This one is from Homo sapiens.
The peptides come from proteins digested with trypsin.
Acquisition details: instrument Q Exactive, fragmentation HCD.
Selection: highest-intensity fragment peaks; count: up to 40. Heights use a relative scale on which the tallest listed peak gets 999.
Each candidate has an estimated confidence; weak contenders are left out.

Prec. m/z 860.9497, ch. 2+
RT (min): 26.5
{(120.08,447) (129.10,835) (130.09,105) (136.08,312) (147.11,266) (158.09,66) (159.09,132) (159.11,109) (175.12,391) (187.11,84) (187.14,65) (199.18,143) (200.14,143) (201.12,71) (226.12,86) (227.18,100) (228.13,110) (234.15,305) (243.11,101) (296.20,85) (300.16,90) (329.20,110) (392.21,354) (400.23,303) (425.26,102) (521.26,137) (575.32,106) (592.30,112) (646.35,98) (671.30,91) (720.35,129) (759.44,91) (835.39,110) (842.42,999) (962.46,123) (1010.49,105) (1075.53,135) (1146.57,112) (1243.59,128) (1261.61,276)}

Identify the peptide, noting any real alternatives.
KAFLDALQNQAEASSK (prob. 0.99)

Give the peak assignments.
147.11 y1 | 234.15 y2 | 392.21 y4 | 521.26 y5 | 592.30 y6 | 720.35 y7 | 962.46 y9 | 1075.53 y10 | 1146.57 y11 | 1261.61 y12 | 200.14 b2 | 575.32 b5 | 646.35 b6 | 759.44 b7 | 129.10 y1-H2O | 130.09 y1-NH3 | 1243.59 y12-H2O | 329.20 b3-H2O | 243.11 int(QN) | 300.16 int(LDA) | 120.08 F immonium

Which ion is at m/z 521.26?
The annotation at m/z 521.26 is y5, which stands for the last 5 residues (EASSK), charge 1+.

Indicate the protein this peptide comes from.
Heat shock protein 75 kDa, mitochondrial (TRAP1, Q12931), residues 181 to 196.